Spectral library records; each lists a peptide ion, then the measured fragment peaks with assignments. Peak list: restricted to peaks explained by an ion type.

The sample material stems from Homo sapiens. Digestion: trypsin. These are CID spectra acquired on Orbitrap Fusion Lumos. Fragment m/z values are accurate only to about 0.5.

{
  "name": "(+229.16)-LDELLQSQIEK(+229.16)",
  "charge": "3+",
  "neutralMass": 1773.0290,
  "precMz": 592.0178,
  "peakList": {"309.8": [208, "y3^2"], "343.3": [688, "b1"], "376.3": [5932, "y1"], "377.3": [340, "y1 13C"], "407.5": [1277, "b5^2"], "417.5": [733, "y5^2"], "481.4": [342, "y6^2"], "487.3": [218, "y2-H2O"], "505.4": [6586, "y2"], "579.3": [2068, "b8^2"], "618.4": [2164, "y3"], "619.5": [1121, "y3 13C"], "635.8": [9999, "b9^2"], "700.5": [2697, "b4"], "701.4": [586, "b4 13C"], "728.4": [1636, "y4-H2O"], "746.5": [201, "y4"], "813.5": [817, "b5"], "833.5": [296, "y5"], "941.6": [779, "b6"], "1028.7": [216, "b7"]}
}
Conf.: 0.99

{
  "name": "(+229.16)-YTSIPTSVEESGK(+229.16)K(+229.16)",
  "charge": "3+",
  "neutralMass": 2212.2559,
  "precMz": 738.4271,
  "peakList": {"376.3": [1074, "y1"], "393.3": [934, "b1"], "396.0": [502, "y3^2"], "439.4": [2775, "y4^2"], "494.3": [929, "b2"], "504.0": [3311, "y5^2"], "563.3": [472, "b3-H2O"], "568.6": [1158, "y6^2"], "581.4": [1933, "b3"], "582.4": [710, "b3 13C"], "618.2": [642, "y7^2"], "661.4": [689, "y8^2"], "666.4": [567, "a4"], "676.5": [1007, "b4-H2O"], "694.5": [3882, "b4"], "732.8": [1960, "precursor-H2O^3"], "760.9": [9999, "y10^2"], "790.7": [663, "y3"], "817.4": [1262, "y11^2"], "860.9": [1719, "y12^2"], "877.7": [1055, "y4"], "878.7": [546, "y4 13C"], "1006.8": [904, "y5"], "1007.7": [527, "y5 13C"], "1135.8": [705, "y6"], "1520.0": [578, "y10"]}
}
Conf.: 0.99

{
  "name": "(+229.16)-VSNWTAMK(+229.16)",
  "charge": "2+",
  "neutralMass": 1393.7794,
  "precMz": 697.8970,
  "peakList": {"301.3": [1843, "a1"], "329.3": [2524, "b1"], "376.3": [3152, "y1"], "416.3": [1191, "b2"], "502.4": [402, "a3"], "507.4": [3095, "y2"], "512.3": [298, "b3-H2O"], "530.4": [2956, "b3"], "578.4": [2668, "y3"], "661.4": [278, "y4-H2O"], "679.5": [5136, "y4"], "680.5": [1443, "y4 13C"], "688.7": [3886, "precursor-H2O^2"], "716.5": [2023, "b4"], "817.5": [2350, "b5"], "865.5": [2949, "y5"], "870.6": [610, "b6-H2O"], "888.5": [2261, "b6"], "979.6": [2297, "y6"], "1019.6": [2778, "b7"], "1020.4": [295, "b7 13C"], "1048.6": [395, "y7-H2O"], "1066.7": [9999, "y7"]}
}
Conf.: 0.99

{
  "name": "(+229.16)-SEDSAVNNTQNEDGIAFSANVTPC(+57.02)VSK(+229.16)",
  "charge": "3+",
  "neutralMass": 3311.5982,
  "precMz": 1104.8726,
  "peakList": {"376.3": [312, "y1"], "463.3": [223, "y2"], "719.3": [235, "b5"], "818.5": [1004, "b6"], "819.6": [5224, "y5"], "820.5": [1769, "y5 13C"], "837.1": [232, "b14-H2O^2"], "893.6": [286, "b15-H2O^2"], "920.6": [4311, "y6"], "921.6": [1712, "y6 13C"], "932.5": [322, "b7"], "938.2": [1086, "b16^2"], "1019.7": [862, "y7"], "1020.7": [307, "y7 13C"], "1133.7": [818, "y8"], "1134.6": [367, "y8 13C"], "1197.5": [9999, "b21^2"], "1204.7": [348, "y9"], "1248.0": [2956, "b22^2 or y21^2"], "1275.7": [615, "b10"], "1276.6": [337, "b10 13C"], "1291.7": [778, "y10"], "1292.7": [277, "y10 13C"], "1438.9": [258, "y11"], "1509.8": [364, "y12"], "1510.8": [428, "y12 13C"], "1518.8": [329, "b12"], "1633.7": [273, "b13"], "1634.8": [294, "b13 13C"], "1803.9": [914, "b15"], "1804.9": [810, "b15 13C"], "1874.9": [277, "b16"], "1876.0": [277, "b16 13C"]}
}
Conf.: 0.99